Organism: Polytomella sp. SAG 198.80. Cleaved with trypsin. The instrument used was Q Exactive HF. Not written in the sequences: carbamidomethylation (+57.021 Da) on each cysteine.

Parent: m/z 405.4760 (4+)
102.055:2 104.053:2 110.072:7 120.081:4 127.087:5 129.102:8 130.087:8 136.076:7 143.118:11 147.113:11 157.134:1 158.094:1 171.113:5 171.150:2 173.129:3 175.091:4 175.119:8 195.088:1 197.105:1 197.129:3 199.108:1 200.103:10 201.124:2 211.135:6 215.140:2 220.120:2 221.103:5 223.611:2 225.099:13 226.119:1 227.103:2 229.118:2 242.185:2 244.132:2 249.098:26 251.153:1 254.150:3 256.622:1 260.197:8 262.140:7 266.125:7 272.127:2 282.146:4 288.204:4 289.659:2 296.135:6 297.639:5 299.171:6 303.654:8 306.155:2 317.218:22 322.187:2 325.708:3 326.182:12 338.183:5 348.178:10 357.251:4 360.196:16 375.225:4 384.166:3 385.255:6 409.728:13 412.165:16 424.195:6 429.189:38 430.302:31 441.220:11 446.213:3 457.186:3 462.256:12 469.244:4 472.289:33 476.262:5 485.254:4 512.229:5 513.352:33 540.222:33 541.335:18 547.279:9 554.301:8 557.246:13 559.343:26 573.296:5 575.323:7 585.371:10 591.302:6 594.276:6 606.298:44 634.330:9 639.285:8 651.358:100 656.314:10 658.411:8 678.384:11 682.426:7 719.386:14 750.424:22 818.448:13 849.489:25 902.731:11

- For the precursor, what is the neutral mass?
  1617.875 Da; that is (m/z − 1.00728) times 4.

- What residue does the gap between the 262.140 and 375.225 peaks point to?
  Measured gap 113.085 versus residue mass 113.084: a match to leucine or isoleucine (L/I).

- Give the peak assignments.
  y1 (147.113) | y2 (262.140) | y3 (375.225) | y4 (462.256) | y5 (591.302) | b2 (244.132) | b4 (469.244) | b5 (606.298) | b5++ (303.654) | b6 (719.386) | b6++ (360.196) | b7 (818.448) | b7++ (409.728) | y1-H2O (129.102) | y1-NH3 (130.087) | y5-H2O (573.296) | b2-H2O (226.119) | b2-NH3 (227.103) | imm E (102.055) | imm H (110.072)

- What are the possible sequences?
  KDPQHIVLPESLDK
Conf.: 99%
Other candidates: none in contention

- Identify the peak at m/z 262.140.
  The ion at m/z 262.140 is y2, corresponding to the last 2 residues (DK), charge 1+.